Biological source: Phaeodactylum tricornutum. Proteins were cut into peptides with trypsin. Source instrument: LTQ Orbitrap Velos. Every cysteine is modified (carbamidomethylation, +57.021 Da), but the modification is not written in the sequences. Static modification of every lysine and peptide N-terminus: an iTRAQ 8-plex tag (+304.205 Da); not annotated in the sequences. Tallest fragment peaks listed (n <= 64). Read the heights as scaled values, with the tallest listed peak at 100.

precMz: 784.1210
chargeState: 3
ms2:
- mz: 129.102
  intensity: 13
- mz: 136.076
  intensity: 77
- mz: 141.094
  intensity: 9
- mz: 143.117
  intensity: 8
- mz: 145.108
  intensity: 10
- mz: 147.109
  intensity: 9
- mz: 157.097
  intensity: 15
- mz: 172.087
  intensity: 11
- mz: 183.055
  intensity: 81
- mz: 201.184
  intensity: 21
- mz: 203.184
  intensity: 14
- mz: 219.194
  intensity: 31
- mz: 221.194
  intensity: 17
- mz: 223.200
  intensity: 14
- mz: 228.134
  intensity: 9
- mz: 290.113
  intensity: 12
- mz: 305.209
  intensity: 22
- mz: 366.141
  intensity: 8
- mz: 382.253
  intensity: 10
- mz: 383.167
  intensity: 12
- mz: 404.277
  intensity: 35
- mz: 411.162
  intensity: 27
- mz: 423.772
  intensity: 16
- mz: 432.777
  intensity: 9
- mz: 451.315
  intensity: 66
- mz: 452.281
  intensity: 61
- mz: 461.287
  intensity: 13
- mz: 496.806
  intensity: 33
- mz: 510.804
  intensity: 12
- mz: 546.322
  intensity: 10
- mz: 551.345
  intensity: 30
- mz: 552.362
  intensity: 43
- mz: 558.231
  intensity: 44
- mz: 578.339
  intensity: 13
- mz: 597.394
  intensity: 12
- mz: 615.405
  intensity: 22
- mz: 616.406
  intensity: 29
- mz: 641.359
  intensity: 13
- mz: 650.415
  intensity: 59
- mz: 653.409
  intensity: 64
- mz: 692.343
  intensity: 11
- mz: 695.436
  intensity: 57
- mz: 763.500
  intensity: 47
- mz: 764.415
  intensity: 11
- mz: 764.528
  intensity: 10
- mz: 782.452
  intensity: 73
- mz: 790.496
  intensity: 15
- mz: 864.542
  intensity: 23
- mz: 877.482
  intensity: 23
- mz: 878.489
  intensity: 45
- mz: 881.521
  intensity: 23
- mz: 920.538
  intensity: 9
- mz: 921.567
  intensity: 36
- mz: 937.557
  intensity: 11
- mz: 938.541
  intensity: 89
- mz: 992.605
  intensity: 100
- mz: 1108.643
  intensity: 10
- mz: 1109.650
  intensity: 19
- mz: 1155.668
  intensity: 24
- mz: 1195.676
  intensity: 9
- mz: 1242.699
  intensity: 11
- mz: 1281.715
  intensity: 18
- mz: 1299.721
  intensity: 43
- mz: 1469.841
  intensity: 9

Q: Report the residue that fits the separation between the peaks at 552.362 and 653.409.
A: The gap comes to 101.047. The residue that fits is threonine (T), residue mass 101.048.

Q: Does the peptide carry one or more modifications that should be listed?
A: No, nothing to report.

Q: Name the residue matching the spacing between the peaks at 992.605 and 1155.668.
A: The residue mass of tyrosine (Y) is 163.063, which matches the gap of 163.063.

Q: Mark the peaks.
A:
mz,ion
451.32,y1 +K
552.36,y2 +T
653.41,y3 +T
782.45,y4 +E
881.52,y5 +V
938.54,y6 +G
1108.64,y8 +GI
1195.68,y9 +S
404.28,b1 +V
551.35,b2 +F
650.42,b3 +V
763.50,b4 +I
864.54,b5 +T
921.57,b6 +G
992.61,b7 +A
1155.67,b8 +Y
1242.70,b9 +S
1299.72,b10 +G
920.54,y6-H2O
1281.72,b10-H2O
129.10,GV-CO internal
157.10,GV internal
228.13,GIG internal
136.08,Y immonium
305.21,intact tag

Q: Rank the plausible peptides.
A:
  VFVITGAYSGIGVETTK, probability 0.99

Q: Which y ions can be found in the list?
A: y1, y2, y3, y4, y5, y6, y8 and y9.

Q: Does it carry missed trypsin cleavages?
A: It has none.

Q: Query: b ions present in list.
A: b1, b2, b3, b4, b5, b6, b7, b8, b9 and b10.